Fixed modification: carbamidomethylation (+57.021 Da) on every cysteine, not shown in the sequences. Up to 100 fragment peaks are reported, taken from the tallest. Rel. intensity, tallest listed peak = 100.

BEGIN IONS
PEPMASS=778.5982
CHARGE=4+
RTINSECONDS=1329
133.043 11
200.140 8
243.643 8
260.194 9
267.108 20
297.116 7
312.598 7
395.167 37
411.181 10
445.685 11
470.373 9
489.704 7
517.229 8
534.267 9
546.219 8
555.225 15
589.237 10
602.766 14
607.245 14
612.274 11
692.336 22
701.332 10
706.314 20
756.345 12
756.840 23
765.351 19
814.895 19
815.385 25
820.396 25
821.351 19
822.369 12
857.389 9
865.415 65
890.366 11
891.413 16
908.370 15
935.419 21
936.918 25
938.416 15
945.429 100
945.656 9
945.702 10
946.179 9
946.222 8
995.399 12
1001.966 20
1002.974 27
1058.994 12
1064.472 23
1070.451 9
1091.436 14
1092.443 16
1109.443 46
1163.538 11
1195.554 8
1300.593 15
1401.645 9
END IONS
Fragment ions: 133.043 -> Imm-C(cam) | 260.194 -> y2 | 267.108 -> b2 | 395.167 -> b3 | 411.181 -> b7²⁺ | 445.685 -> b8-H2O²⁺ | 534.267 -> y4 | 546.219 -> b10-H2O²⁺ | 555.225 -> b10²⁺ | 589.237 -> b5-H2O | 602.766 -> b11-H2O²⁺ | 607.245 -> b5 | 692.336 -> y6 | 701.332 -> y12²⁺ | 706.314 -> b6 | 756.345 -> y13-H2O²⁺ | 756.840 -> y13-NH3²⁺ | 765.351 -> y13²⁺ | 814.895 -> y14²⁺ | 820.396 -> y7 | 821.351 -> b7 | 865.415 -> y15²⁺ | 890.366 -> b8-H2O | 908.370 -> b8 | 935.419 -> y8 | 936.918 -> y16-NH3²⁺ | 945.429 -> y16²⁺ | 995.399 -> b9 | 1001.966 -> y17²⁺ | 1058.994 -> y18²⁺ | 1064.472 -> y9 | 1091.436 -> b10-H2O | 1092.443 -> b10-NH3 | 1109.443 -> b10 | 1163.538 -> y10 | 1300.593 -> y11 | 1401.645 -> y12
Leading candidate: EHQPDVDSSNICTVQTHVEN(deam)QSANCLK, 95%
Modified residues: deamidation on N20 | Calculated mass: 3110.3669 Da | Intensity explained: 77% | Protein's organism: Homo sapiens | Observed mass: 3110.364 Da | Order not shown by the fragments: E1-H2, P4-D5, S22-A23, N24-C25, L26-K27

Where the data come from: The biological source of the sample is Homo sapiens. Conditions of this sample: material: cell lysate affinity pull-down. The proteins had been digested by trypsin. Instrument and fragmentation method: Q Exactive Plus, HCD.